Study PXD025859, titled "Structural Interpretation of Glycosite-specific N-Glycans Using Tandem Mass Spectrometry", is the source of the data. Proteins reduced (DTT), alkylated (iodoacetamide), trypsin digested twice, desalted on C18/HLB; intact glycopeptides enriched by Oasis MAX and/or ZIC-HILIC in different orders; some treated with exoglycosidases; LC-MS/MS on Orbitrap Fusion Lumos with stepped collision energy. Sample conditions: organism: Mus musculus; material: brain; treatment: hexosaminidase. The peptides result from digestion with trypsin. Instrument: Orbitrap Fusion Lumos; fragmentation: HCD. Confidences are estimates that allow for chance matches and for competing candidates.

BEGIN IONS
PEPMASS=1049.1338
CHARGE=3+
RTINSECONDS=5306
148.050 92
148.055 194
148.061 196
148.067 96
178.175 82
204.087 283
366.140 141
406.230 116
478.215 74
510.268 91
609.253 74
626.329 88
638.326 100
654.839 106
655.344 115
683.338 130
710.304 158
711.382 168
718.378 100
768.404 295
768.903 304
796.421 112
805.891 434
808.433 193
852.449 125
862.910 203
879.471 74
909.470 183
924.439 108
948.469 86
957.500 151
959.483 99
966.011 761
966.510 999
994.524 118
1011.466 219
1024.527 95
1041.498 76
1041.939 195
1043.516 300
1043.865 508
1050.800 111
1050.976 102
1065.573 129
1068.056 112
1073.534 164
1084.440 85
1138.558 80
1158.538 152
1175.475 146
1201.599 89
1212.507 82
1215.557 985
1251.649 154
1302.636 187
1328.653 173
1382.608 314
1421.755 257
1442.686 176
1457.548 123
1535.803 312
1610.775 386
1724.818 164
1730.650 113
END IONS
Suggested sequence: C[+39.9949]GFIHEDELDEETGDITQNYINYGTTK
Confidence: 35%
Alternatives: anything else, probability 65%
Measured neutral mass: 3144.380 Da
Fragment ions: 406.230 y4+; 683.338 y6+; 796.421 y7+; 959.483 y8+; 1073.534 y9+; 1201.599 y10+; 1302.636 y11+; 1084.440 b9+; 1457.548 b12+; 1730.650 b15+; 1175.475 b20++